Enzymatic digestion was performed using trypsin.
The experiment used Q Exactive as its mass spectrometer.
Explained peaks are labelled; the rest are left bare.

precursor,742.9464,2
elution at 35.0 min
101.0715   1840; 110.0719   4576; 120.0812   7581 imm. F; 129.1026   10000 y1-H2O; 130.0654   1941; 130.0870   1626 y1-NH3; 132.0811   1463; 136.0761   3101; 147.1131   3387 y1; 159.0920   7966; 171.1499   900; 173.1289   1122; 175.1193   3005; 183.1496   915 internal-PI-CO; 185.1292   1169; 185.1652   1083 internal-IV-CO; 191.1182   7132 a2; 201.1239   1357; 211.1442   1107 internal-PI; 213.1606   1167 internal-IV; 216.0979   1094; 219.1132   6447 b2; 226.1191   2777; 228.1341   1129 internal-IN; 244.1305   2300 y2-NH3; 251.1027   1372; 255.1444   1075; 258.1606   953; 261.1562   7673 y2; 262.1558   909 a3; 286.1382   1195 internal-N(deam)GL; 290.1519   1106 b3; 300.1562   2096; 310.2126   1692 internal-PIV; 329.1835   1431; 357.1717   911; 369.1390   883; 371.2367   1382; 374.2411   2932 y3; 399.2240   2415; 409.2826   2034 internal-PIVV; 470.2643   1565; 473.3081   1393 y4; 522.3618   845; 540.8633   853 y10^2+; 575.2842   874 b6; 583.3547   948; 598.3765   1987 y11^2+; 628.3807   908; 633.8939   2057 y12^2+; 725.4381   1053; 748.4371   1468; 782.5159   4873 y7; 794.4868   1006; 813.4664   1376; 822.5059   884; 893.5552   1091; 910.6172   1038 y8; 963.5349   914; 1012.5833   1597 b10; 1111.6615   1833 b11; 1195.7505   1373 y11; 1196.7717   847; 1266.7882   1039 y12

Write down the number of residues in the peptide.
14 residues.

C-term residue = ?
Lysine, symbol K.

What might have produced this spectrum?
- AFAN(deam)GLKPIVVINK, 99%

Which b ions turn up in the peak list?
b2, b3, b6, b10 and b11.